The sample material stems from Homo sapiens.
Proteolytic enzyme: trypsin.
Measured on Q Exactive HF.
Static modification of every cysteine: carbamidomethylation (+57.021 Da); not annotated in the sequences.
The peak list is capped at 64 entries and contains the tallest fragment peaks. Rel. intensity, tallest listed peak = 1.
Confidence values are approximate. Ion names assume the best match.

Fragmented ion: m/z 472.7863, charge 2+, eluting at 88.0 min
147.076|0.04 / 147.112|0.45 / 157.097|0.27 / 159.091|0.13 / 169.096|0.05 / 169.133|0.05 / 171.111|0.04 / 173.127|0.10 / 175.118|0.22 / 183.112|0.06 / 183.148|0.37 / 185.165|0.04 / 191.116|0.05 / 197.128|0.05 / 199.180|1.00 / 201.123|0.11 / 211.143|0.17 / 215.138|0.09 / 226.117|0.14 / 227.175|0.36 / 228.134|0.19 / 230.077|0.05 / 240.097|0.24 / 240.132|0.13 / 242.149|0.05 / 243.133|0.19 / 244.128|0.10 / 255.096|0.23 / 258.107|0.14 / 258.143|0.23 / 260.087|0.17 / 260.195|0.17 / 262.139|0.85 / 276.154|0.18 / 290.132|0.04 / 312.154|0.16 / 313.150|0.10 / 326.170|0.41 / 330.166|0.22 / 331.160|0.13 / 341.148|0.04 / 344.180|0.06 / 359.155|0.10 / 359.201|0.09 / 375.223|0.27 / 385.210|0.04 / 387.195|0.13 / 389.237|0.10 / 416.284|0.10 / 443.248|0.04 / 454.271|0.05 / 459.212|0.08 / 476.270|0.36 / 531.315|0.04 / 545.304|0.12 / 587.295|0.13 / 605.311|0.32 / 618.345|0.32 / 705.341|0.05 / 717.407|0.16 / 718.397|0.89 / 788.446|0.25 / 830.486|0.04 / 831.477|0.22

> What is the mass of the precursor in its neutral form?
The value is 943.558 Da, the product of (m/z − 1.00728) and 2.

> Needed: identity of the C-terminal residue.
Lysine, written K.

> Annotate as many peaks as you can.
- y1, 147.112
- y2, 276.154
- y3, 389.237
- y4, 476.270
- y5, 605.311
- y6, 718.397
- y7, 831.477
- b2, 227.175
- y2-H2O, 258.143
- y5-H2O, 587.295
- a2, 199.180
- IES-H2O internal, 312.154
- IES internal, 330.166
- LIES internal, 443.248

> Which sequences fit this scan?
LLIESLEK
Conf.: firm, 99%
Alternative assignments: none